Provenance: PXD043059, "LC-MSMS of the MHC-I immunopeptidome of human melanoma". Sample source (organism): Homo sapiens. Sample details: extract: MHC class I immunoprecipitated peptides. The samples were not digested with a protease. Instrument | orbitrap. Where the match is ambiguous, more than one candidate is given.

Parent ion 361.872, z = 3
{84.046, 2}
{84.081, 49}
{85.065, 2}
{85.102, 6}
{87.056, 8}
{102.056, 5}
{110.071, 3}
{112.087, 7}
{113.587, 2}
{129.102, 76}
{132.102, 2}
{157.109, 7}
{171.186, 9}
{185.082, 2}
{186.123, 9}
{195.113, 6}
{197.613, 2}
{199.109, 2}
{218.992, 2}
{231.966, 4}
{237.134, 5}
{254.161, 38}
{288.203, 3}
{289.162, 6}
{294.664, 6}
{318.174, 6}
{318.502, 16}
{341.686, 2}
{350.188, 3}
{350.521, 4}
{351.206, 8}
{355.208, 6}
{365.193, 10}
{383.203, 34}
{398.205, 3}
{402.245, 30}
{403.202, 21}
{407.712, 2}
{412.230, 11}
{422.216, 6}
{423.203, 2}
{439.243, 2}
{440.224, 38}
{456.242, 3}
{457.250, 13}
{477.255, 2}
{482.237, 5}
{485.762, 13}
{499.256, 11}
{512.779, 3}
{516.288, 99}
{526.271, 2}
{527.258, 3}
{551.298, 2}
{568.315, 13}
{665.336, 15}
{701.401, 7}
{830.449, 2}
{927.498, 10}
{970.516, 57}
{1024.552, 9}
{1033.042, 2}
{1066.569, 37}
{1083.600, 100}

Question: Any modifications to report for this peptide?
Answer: No, there is none to report.

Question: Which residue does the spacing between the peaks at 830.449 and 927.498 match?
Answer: Observed 97.049, residue mass 97.053, matched to proline (P).

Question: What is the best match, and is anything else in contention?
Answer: {"RPEGKNNRL": "secure"}

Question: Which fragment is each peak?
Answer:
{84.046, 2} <immonium E-H2O>
{84.081, 49} <immonium K-NH3>
{85.065, 2} <?>
{85.102, 6} <?>
{87.056, 8} <immonium N>
{102.056, 5} <immonium E>
{110.071, 3} <?>
{112.087, 7} <immonium R-NH3>
{113.587, 2} <?>
{129.102, 76} <?>
{132.102, 2} <y1>
{157.109, 7} <?>
{171.186, 9} <?>
{185.082, 2} <?>
{186.123, 9} <?>
{195.113, 6} <?>
{197.613, 2} <?>
{199.109, 2} <?>
{218.992, 2} <?>
{231.966, 4} <?>
{237.134, 5} <b2-NH3>
{254.161, 38} <b2>
{288.203, 3} <y2>
{289.162, 6} <?>
{294.664, 6} <?>
{318.174, 6} <?>
{318.502, 16} <?>
{341.686, 2} <b6++>
{350.188, 3} <?>
{350.521, 4} <?>
{351.206, 8} <y6++>
{355.208, 6} <a3>
{365.193, 10} <b3-H2O>
{383.203, 34} <b3>
{398.205, 3} <?>
{402.245, 30} <y3>
{403.202, 21} <?>
{407.712, 2} <?>
{412.230, 11} <a4>
{422.216, 6} <b4-H2O>
{423.203, 2} <?>
{439.243, 2} <?>
{440.224, 38} <b4>
{456.242, 3} <?>
{457.250, 13} <?>
{477.255, 2} <?>
{482.237, 5} <?>
{485.762, 13} <?>
{499.256, 11} <y4-NH3>
{512.779, 3} <?>
{516.288, 99} <y4>
{526.271, 2} <?>
{527.258, 3} <?>
{551.298, 2} <b5-NH3>
{568.315, 13} <b5>
{665.336, 15} <b6-NH3>
{701.401, 7} <y6>
{830.449, 2} <y7>
{927.498, 10} <y8>
{970.516, 57} <?>
{1024.552, 9} <?>
{1033.042, 2} <?>
{1066.569, 37} <?>
{1083.600, 100} <parent>

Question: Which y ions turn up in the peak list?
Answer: y1, y2, y3, y4, y6, y7 and y8.

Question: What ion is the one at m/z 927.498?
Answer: m/z 927.498, ion y8, the last 8 residues (PEGKNNRL), charge 1+.